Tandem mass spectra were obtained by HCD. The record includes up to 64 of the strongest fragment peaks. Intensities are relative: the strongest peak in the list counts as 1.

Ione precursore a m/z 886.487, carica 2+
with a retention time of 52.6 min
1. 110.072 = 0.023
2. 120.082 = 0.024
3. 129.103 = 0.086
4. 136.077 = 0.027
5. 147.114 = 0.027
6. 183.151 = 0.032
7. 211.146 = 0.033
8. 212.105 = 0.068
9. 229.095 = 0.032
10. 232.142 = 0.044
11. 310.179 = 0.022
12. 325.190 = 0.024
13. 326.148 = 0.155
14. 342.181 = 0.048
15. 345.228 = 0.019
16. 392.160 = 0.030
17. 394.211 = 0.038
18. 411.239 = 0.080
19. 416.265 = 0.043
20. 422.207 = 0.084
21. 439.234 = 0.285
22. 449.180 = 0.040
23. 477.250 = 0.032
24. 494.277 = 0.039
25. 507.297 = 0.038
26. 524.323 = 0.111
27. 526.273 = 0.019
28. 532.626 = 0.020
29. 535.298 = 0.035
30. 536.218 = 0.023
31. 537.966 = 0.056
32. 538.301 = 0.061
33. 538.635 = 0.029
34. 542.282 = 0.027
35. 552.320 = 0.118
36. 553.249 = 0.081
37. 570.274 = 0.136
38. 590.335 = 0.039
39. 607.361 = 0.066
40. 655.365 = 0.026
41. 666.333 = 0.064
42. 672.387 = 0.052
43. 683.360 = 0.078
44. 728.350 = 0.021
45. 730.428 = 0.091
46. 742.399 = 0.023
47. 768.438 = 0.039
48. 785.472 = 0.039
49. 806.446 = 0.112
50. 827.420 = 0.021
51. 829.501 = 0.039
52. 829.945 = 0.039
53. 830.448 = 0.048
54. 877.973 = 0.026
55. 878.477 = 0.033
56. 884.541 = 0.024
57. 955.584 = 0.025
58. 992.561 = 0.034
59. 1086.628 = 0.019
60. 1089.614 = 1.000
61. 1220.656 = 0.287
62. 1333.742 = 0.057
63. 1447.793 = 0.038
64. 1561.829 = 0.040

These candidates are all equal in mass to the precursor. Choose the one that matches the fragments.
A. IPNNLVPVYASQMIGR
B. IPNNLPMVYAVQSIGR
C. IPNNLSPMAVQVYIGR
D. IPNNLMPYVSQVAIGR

D

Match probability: 99%
Ions assigned: 136.077 [immonium Y], 183.151 [a2], 211.146 [b2], 212.105 [int. PN], 229.095 [int. NN], 232.142 [y2], 325.190 [b3], 326.148 [int. PNN], 342.181 [int. NNL], 345.228 [y3], 411.239 [a4], 416.265 [y4], 422.207 [b4-NH3], 439.234 [b4], 524.323 [a5], 535.298 [b5-NH3], 552.320 [b5], 570.274 [int. PNNLM], 655.365 [a6], 666.333 [b6-NH3], 683.360 [b6], 730.428 [y7], 829.501 [y8], 829.945 [y15²⁺], 830.448 [y15²⁺+i], 877.973 [precursor-NH3²⁺], 878.477 [precursor-NH3²⁺+i], 992.561 [y9], 1089.614 [y10], 1220.656 [y11], 1333.742 [y12], 1447.793 [y13], 1561.829 [y14]